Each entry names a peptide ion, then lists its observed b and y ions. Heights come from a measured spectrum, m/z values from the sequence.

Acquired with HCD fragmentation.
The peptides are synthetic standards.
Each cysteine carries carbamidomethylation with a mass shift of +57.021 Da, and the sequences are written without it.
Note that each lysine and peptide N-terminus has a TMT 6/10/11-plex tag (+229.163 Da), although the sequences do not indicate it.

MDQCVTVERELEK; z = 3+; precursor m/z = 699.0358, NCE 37
666.390(100.0) = y9²⁺|376.276(67.0) = y1|476.238(57.0) = b2|810.435(46.0) = y11²⁺|764.327(32.0) = b4|452.277(25.0) = y5²⁺
505.318(24.0) = y2|618.402(24.0) = y3|747.445(22.0) = y4|604.296(18.0) = b3|867.948(18.0) = y12²⁺|964.443(16.0) = b6
863.395(13.0) = b5|746.406(12.0) = y10²⁺|361.211(11.0) = b1|616.856(9.0) = y8²⁺|674.831(9.0) = b9²⁺|860.416(9.0) = b12²⁺
1192.554(8.0) = b8|739.352(7.0) = b10²⁺|566.332(6.0) = y7²⁺|1063.511(6.0) = b7

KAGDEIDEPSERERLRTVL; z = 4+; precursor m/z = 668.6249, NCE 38
594.337(100.0) = b7²⁺|415.760(58.0) = b4²⁺|658.859(54.0) = b8²⁺|678.391(36.0) = y11²⁺|480.282(25.0) = b5²⁺|742.913(20.0) = y12²⁺
294.218(10.0) = b1²⁺|536.824(10.0) = b6²⁺|521.828(7.0) = y8²⁺|132.102(5.0) = y1|329.736(5.0) = b2²⁺|358.247(5.0) = b3²⁺
595.984(4.0) = b12³⁺|231.170(3.0) = y2|488.319(3.0) = y4|715.487(3.0) = b3|800.426(3.0) = y13²⁺|815.422(3.0) = b11²⁺
921.489(3.0) = y15²⁺|379.256(2.0) = y6²⁺|452.597(2.0) = y11³⁺|587.428(2.0) = b1|707.385(2.0) = b9²⁺|814.443(2.0) = b17³⁺
830.514(2.0) = b4|856.968(2.0) = y14²⁺|886.547(2.0) = y7|1187.667(2.0) = b7|495.611(1.0) = y12³⁺|601.403(1.0) = y5
638.998(1.0) = b13³⁺|959.556(1.0) = b5

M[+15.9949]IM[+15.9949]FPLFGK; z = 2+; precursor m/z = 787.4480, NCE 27
790.502(100.0) = y5|377.206(40.0) = b1|433.297(38.0) = y2|784.393(36.0) = b4|490.290(25.0) = b2|937.571(23.0) = y6
637.325(19.0) = b3|580.366(18.0) = y3|376.276(17.0) = y1|1197.690(16.0) = y8|1084.606(14.0) = y7|1141.599(11.0) = b7
994.530(7.0) = b6|693.450(5.0) = y4

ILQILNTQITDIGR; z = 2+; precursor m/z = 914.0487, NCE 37
345.224(100.0) = y3|343.254(67.0) = b1|584.397(66.0) = b3|1484.843(41.0) = y13|456.338(40.0) = b2|697.481(40.0) = b4
1130.616(34.0) = y10|810.565(26.0) = b5|1371.759(23.0) = y12|1243.700(21.0) = y11|1017.532(20.0) = y9|175.119(19.0) = y1
924.608(15.0) = b6|232.140(10.0) = y2|903.489(10.0) = y8|1482.873(10.0) = b11|1153.714(9.0) = b8|561.299(8.0) = y5
1025.656(8.0) = b7|460.251(7.0) = y4|802.442(6.0) = y7|674.383(5.0) = y6|1266.798(4.0) = b9|1367.846(1.0) = b10
1595.957(1.0) = b12

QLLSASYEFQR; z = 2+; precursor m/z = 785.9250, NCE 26
358.229(100.0) = b1|987.453(74.0) = y8|1213.621(74.0) = y10|471.313(67.0) = b2|1121.604(67.0) = b8|584.397(65.0) = b3
450.246(59.0) = y3|1100.537(56.0) = y9|175.119(54.0) = y1|671.429(37.0) = b4|1396.731(28.0) = b10|742.466(26.0) = b5
900.421(22.0) = y7|1268.672(21.0) = b9|992.561(11.0) = b7

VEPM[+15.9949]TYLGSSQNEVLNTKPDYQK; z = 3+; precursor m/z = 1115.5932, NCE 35
879.477(100.0) = y5|458.281(76.0) = b2|667.398(56.0) = y3|329.239(43.0) = b1|376.276(40.0) = y1|1451.826(18.0) = y8
726.417(16.0) = y8²⁺|1079.564(16.0) = b7|1564.910(16.0) = y9|1236.735(15.0) = y6|669.395(14.0) = y7²⁺|1133.608(14.0) = y16²⁺
832.493(13.0) = y10²⁺|1337.783(12.0) = y7|504.334(11.0) = y2|1271.681(11.0) = y18²⁺|618.871(10.0) = y6²⁺|782.959(10.0) = y9²⁺
803.417(10.0) = b5|966.480(10.0) = b6|1061.581(9.0) = y14²⁺|1190.150(9.0) = y17²⁺|555.334(5.0) = b3|702.369(5.0) = b4
782.425(5.0) = y4|954.036(5.0) = y12²⁺|1223.618(5.0) = b9|1310.650(5.0) = b10|1893.947(4.0) = b15

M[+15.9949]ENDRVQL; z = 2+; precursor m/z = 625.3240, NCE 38
515.330(100.0) = y4|873.442(46.0) = y7|744.400(34.0) = y6|446.213(25.0) = b5²⁺|260.160(23.0) = y2|735.318(18.0) = b4
377.206(14.0) = b1|559.777(14.0) = b7²⁺|132.102(11.0) = y1|506.248(11.0) = b2|630.357(10.0) = y5|620.291(8.0) = b3

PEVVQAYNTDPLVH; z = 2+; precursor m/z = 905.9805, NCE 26
156.077(100.0) = y1|465.282(94.0) = y4|1346.679(65.0) = b10|255.145(37.0) = y2|853.498(22.0) = b6|1655.884(17.0) = b13
654.402(16.0) = b4|782.461(15.0) = b5|1016.561(15.0) = b7|555.334(10.0) = b3|1556.816(9.0) = b12|456.266(8.0) = b2
1231.652(7.0) = b9|1130.604(6.0) = b8|580.309(4.0) = y5|368.229(3.0) = y3|681.357(3.0) = y6|795.400(3.0) = y7
958.463(2.0) = y8|1029.500(2.0) = y9|1157.559(2.0) = y10|1256.627(2.0) = y11|1355.695(1.0) = y12

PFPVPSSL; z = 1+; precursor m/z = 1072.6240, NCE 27
670.413(100.0) = b4|474.291(60.0) = b2|403.219(11.0) = y4|599.340(8.0) = y6|941.529(7.0) = b7|571.344(6.0) = b3
854.497(6.0) = b6